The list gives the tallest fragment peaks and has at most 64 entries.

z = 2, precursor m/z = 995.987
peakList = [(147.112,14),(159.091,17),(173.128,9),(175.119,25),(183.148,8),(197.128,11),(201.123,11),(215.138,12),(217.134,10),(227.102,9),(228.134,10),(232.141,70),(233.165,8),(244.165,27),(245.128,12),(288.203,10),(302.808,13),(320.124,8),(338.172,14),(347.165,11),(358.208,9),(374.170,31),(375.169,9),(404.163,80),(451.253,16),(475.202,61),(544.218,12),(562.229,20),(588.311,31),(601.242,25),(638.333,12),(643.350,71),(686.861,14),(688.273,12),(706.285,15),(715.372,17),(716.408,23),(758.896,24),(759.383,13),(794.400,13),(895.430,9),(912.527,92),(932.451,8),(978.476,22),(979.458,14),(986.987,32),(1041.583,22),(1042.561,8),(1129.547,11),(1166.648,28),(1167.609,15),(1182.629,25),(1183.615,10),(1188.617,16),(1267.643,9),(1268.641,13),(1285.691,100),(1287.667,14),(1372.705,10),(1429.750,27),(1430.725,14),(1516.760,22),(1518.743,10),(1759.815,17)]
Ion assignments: y1+ = 175.119, y2+ = 232.141, y3+ = 347.165, y5+ = 588.311, y6+ = 716.408, y8+ = 912.527, y9+ = 1041.583, y10+ = 1188.617, y11+ = 1285.691, y11++ = 643.350, y12+ = 1372.705, y12++ = 686.861, y13+ = 1429.750, y13++ = 715.372, y14++ = 758.896, y15++ = 794.400, b3+ = 404.163, b4+ = 475.202, b5+ = 562.229, b7+ = 706.285, b14+ = 1516.760, b16+ = 1759.815, y11-NH3+ = 1268.641, b5-H2O+ = 544.218, b6-H2O+ = 601.242, b7-H2O+ = 688.273, precursor-H2O++ = 986.987, PV internal = 197.128, PF-CO internal = 217.134, EP internal = 227.102, PF internal = 245.128, PFE internal = 374.170
Suggested sequence: C[+39.9949]LFASGSPFEPVKLQDGR (confidence 70%)
Precursor neutral mass: 1989.959 Da

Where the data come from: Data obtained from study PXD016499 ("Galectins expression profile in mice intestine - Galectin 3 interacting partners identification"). The origin of the sample is Mus musculus. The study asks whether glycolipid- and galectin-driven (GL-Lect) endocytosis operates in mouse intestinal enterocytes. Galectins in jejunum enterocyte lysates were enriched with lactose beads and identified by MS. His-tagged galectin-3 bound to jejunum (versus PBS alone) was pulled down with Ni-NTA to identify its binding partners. Experimental condition: strain: C57BL/6; material: jejunum enterocytes. Proteins were proteolysed with trypsin. For these spectra the fragmentation method was HCD.